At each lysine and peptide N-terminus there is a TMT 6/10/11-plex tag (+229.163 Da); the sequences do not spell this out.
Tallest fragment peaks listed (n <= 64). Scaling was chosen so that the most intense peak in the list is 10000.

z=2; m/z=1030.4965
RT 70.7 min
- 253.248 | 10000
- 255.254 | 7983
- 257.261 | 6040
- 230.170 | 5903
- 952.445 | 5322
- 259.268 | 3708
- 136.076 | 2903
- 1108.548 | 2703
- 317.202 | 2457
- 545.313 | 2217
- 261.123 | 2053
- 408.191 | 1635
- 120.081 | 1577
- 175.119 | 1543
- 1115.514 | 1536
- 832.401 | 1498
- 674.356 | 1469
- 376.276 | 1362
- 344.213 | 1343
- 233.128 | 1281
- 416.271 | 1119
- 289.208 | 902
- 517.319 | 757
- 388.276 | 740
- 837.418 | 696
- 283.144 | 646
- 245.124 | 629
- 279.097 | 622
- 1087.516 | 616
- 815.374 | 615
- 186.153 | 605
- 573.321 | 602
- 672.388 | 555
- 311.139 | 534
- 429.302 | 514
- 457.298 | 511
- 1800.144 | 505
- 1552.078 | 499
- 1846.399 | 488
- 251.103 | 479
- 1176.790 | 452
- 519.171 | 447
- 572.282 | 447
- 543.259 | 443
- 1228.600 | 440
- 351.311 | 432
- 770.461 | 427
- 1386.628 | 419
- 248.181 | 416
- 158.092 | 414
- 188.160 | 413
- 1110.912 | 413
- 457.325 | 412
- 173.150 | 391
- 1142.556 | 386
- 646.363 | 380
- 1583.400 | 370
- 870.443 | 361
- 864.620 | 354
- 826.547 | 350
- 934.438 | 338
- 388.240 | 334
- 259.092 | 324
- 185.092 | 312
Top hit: SVEEYDYLPYFYSR (99%)
Modifications: only the fixed ones; Molecular formula: C95[13C]4H135N18[15N]O29; Intensity explained: 45%; Cleavages seen: 10 of 13; Measured neutral mass: 2058.978 Da
Peak assignments: immonium F (120.081), immonium Y (136.076), y1-NH3 (158.092), y1 (175.119), tag ion (230.170), y2-NH3 (245.124), a1 (289.208), b1 (317.202), a2 (388.276), y3-NH3 (408.191), b2 (416.271), a3 (517.319), b3 (545.313), y4 (572.282), a4 (646.363), b4 (674.356), y6-NH3 (815.374), y6 (832.401), b5 (837.418), b6-H2O (934.438), b6 (952.445), a7 (1087.516), y8 (1108.548), b7 (1115.514), b8 (1228.600), y10 (1386.628)

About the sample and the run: The sample is from Lathyrus oleraceus subsp. oleraceus. Experimental condition: material: seed protein isolate. Enzyme: trypsin. The peptides were measured on Q Exactive.